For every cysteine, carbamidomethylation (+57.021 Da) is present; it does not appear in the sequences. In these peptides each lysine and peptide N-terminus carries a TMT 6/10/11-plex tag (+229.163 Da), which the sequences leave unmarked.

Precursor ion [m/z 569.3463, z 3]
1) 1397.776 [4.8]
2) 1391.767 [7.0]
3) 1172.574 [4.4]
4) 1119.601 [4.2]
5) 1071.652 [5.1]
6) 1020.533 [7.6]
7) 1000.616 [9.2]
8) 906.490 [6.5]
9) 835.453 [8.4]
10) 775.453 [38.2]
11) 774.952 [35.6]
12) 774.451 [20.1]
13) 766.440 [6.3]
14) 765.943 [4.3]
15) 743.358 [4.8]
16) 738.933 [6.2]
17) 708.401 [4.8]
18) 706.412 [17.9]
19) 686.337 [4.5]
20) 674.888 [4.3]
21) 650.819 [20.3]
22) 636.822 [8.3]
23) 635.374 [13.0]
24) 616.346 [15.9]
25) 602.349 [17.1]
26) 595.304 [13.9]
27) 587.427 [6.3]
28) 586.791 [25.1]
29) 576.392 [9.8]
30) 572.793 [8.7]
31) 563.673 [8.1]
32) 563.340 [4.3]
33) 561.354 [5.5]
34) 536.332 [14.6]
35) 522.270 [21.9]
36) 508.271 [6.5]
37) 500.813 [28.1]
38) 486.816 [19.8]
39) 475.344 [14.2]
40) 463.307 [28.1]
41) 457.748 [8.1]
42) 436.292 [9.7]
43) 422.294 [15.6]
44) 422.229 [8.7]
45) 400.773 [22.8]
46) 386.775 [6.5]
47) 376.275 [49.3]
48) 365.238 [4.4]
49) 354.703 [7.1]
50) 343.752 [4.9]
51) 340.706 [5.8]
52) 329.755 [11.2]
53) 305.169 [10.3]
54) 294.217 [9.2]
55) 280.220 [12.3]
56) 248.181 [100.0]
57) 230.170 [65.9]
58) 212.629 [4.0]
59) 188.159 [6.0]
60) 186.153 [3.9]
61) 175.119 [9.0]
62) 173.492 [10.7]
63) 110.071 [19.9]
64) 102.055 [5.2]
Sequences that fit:
1) KVNAEACVK - 99%
Modified residues: only the fixed ones; Molecular formula: C66[13C]12H135N16[15N]3O20S; Theoretical neutral mass: 1705.0165 Da; Backbone bonds with an ion: 8 of 8; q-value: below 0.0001; Order not fixed by the main ion series: none
Explained peaks: 102.055 imm E, 230.170 whole tag, 294.217 b1^2, 343.752 b2^2, 376.275 y1, 400.773 b3^2, 436.292 b4^2, 475.344 y2, 500.813 b5^2, 536.332 b6^2, 563.340 precursor-18^3, 563.673 precursor-17^3, 587.427 b1, 616.346 b7^2, 635.374 y3, 706.412 y4, 835.453 y5, 906.490 y6, 1000.616 b5, 1020.533 y7, 1071.652 b6, 1119.601 y8

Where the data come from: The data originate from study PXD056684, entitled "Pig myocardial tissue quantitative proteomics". The sample material stems from Sus scrofa domesticus. Experimental condition: strain: Large White; material: myocardial tissue. Proteolysis was carried out with trypsin. The peptide ions were fragmented by HCD; the mass spectrometer was Orbitrap Fusion.